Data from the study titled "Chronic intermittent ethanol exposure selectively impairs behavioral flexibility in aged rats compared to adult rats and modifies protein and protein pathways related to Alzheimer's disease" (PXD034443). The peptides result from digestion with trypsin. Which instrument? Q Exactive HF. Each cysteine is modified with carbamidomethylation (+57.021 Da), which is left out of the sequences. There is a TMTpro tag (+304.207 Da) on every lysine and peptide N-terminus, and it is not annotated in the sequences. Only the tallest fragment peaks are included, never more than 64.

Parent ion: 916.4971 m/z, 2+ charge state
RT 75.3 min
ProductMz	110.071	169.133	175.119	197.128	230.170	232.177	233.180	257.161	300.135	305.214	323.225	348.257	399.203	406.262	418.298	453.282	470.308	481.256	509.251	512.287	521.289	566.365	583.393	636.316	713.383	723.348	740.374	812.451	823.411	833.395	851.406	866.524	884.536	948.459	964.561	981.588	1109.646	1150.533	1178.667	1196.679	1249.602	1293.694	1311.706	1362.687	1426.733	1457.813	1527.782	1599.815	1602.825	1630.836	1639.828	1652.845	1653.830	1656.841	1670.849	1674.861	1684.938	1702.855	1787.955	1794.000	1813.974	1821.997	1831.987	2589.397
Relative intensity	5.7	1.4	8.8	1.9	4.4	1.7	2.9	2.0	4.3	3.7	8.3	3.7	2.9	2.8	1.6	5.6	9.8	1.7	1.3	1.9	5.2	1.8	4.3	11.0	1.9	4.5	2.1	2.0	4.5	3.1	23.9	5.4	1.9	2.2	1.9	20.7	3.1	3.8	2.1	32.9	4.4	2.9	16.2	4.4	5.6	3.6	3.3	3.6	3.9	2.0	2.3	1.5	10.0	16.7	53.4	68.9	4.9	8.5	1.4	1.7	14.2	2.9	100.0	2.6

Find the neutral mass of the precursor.
Neutral mass = 2 × (m/z − 1.00728) = 1830.980 Da.

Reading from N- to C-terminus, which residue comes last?
R (arginine).

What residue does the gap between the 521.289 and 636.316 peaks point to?
Delta = 115.027; match: aspartate (D) (residue mass 115.027).

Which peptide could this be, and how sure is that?
TDDSQPW(ox)VLPVVR
Estimated confidence: 0.90

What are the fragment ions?
* 175.12 = y1+
* 257.16 = y2-NH3+
* 305.21 = whole tag
* 399.20 = PW(ox)V internal
* 406.26 = b1+
* 453.28 = y4-NH3+
* 470.31 = y4+
* 512.29 = PW(ox)VL internal
* 521.29 = b2+
* 566.37 = y5-NH3+
* 583.39 = y5+
* 636.32 = b3+
* 723.35 = b4+
* 823.41 = a5+
* 833.40 = b5-H2O+
* 851.41 = b5+
* 884.54 = y7+
* 948.46 = b6+
* 964.56 = y8-NH3+
* 981.59 = y8+
* 1109.65 = y9+
* 1150.53 = b7+
* 1178.67 = y10-H2O+
* 1196.68 = y10+
* 1249.60 = b8+
* 1293.69 = y11-H2O+
* 1311.71 = y11+
* 1362.69 = b9+
* 1426.73 = y12+
* 1831.99 = precursor+

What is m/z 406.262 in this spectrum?
Assignment for m/z 406.262: b1+, i.e. the first residue (T), charge 1+.

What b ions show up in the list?
b1, b2, b3, b4, b5, b6, b7, b8 and b9.

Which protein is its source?
Aspartate aminotransferase, cytoplasmic (Got1, P13221), residues 43 to 55.

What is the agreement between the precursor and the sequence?
Referenced to the computed m/z of 916.4973, the error is -0.2 ppm.